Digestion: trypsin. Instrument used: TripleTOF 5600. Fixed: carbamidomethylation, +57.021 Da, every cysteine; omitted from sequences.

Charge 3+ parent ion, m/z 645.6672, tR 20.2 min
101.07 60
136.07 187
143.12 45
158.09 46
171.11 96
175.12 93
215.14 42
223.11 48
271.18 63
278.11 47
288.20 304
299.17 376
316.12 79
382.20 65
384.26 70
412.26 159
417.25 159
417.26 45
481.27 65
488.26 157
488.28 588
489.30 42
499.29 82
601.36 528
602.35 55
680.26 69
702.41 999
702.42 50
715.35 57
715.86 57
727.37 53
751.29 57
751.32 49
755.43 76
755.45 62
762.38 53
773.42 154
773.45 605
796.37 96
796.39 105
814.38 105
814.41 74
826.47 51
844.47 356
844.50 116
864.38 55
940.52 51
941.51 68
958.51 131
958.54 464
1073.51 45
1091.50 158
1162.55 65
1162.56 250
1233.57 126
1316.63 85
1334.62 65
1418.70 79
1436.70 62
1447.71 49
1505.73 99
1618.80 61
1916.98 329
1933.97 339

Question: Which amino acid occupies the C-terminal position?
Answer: R = arginine.

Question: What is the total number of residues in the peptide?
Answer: Its length is 19 residues.

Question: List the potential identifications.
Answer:
* VAQLSGGNSYNAATLAELR (prob. 99%)

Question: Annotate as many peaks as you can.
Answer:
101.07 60 Imm-Q
136.07 187 Imm-Y
143.12 45 a2
158.09 46 y1-NH3
171.11 96 b2
175.12 93 y1
215.14 42 int TL
223.11 48 none
271.18 63 a3
278.11 47 int YN
288.20 304 y2
299.17 376 b3
316.12 79 int SGGN
382.20 65 none
384.26 70 a4
412.26 159 b4
417.25 159 y3
417.26 45 none
481.27 65 b5-H2O
488.26 157 none
488.28 588 y4
489.30 42 none
499.29 82 b5
601.36 528 y5
602.35 55 none
680.26 69 none
702.41 999 y6
702.42 50 none
715.35 57 none
715.86 57 none
727.37 53 b8
751.29 57 none
751.32 49 none
755.43 76 none
755.45 62 y7-H2O
762.38 53 y15++
773.42 154 none
773.45 605 y7
796.37 96 none
796.39 105 b9-H2O
814.38 105 none
814.41 74 b9
826.47 51 y8-H2O
844.47 356 y8
844.50 116 none
864.38 55 none
940.52 51 y9-H2O
941.51 68 y9-NH3
958.51 131 none
958.54 464 y9
1073.51 45 b11-H2O
1091.50 158 b11
1162.55 65 b12
1162.56 250 none
1233.57 126 b13
1316.63 85 b14-H2O
1334.62 65 b14
1418.70 79 y14-H2O
1436.70 62 y14
1447.71 49 b15
1505.73 99 y15-H2O
1618.80 61 y16-H2O
1916.98 329 none
1933.97 339 none